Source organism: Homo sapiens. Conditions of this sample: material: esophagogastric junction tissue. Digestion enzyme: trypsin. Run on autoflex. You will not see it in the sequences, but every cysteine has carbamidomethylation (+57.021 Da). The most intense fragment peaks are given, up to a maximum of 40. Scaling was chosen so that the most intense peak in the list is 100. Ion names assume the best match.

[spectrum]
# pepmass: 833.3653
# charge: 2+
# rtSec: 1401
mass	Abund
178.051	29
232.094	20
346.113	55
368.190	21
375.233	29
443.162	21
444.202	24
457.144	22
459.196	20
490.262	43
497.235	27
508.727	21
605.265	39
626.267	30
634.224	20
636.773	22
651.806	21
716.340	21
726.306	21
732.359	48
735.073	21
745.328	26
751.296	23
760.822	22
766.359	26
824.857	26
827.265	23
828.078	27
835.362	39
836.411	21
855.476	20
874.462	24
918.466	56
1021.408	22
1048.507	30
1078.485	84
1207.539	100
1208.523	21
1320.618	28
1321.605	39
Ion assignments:
m/z 375.233: y3
m/z 490.262: y4
m/z 732.359: y6
m/z 918.466: y8
m/z 1078.485: y9
m/z 1207.539: y10
m/z 1320.618: y11
m/z 346.113: b3
m/z 459.196: b4
m/z 651.806: y11-H2O(2+)
m/z 824.857: precursor-NH3(2+)
Possible peptides: {"NACIECSVNQN[+0.9840]SIR": 0.95}
Molecular formula: C64H108N22O26S2; Precursor mass error: -5.2 ppm; Bond coverage: 7 of 13; Species: Homo sapiens